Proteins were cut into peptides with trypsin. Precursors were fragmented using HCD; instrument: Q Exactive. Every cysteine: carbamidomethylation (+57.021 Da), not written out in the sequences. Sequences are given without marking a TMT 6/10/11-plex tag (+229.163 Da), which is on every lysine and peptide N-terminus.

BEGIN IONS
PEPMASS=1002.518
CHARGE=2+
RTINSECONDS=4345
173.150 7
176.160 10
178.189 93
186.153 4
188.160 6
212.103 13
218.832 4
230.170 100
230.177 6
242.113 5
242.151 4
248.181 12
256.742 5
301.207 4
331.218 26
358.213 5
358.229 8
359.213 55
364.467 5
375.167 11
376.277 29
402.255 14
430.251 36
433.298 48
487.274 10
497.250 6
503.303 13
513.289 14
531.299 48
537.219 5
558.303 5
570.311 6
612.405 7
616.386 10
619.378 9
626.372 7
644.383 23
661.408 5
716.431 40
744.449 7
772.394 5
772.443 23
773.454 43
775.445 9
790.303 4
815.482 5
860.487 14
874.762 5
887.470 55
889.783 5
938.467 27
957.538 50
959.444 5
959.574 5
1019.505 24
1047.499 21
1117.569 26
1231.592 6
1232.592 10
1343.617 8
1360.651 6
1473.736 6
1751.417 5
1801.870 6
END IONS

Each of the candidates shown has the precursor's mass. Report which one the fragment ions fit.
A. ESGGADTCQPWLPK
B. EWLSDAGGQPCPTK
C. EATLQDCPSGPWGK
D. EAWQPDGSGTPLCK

It's C: EATLQDCPSGPWGK. Number of matched b and y ions: 2 for A, 2 for B, 19 for C and 3 for D.

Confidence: almost certain, 99%
Assignments: 230.17 is tag ion, 887.47 is b6, 359.21 is b1, 957.54 is y7, 433.30 is y2, 531.30 is b3, 773.45 is y5, 716.43 is y4, 430.25 is b2, 376.28 is y1, 331.22 is a1, 1117.57 is y8, 1019.51 is a7, 644.38 is b4, 772.44 is b5, 1047.50 is b7, 402.26 is a2, 513.29 is b3-H2O, 860.49 is y6, 503.30 is a3, 616.39 is a4, 1232.59 is y9, 619.38 is y3, 1343.62 is y10-NH3, 626.37 is b4-H2O, 744.45 is a5, 1231.59 is b9, 1360.65 is y10, 1473.74 is y11, 242.11 is int(PSG), 242.15 is int(LQ)